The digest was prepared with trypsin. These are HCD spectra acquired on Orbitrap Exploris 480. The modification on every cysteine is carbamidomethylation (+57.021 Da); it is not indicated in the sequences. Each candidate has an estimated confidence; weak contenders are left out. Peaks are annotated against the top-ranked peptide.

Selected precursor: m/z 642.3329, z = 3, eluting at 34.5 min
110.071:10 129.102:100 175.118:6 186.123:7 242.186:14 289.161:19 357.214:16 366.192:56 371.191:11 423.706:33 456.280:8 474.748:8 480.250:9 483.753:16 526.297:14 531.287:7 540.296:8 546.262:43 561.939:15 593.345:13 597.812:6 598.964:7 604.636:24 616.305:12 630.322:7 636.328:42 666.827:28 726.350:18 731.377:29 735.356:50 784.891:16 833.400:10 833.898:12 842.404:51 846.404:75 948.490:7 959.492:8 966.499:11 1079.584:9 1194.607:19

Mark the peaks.
110.071 -> immonium H; 175.118 -> y1; 186.123 -> internal GK; 242.186 -> b2; 289.161 -> y2; 357.214 -> b3; 366.192 -> y7 2+; 423.706 -> y8 2+; 456.280 -> b4; 474.748 -> b9-H2O 2+; 480.250 -> y9 2+; 483.753 -> b9 2+; 531.287 -> b10-H2O 2+; 540.296 -> b10 2+; 546.262 -> y5; 561.939 -> y16 3+; 593.345 -> b5; 597.812 -> b11 2+; 604.636 -> y17 3+; 616.305 -> y12 2+; 636.328 -> precursor-H2O 3+; 666.827 -> y13 2+; 726.350 -> y14-H2O 2+; 731.377 -> y7; 735.356 -> y14 2+; 784.891 -> y15 2+; 833.400 -> y16-H2O 2+; 833.898 -> y16-NH3 2+; 842.404 -> y16 2+; 846.404 -> y8; 948.490 -> b9-H2O; 959.492 -> y9; 966.499 -> b9; 1079.584 -> b10; 1194.607 -> b11

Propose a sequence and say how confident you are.
LKDVHTGNTLN[Deamidated]GKGAENR
Conf.: very high, 99%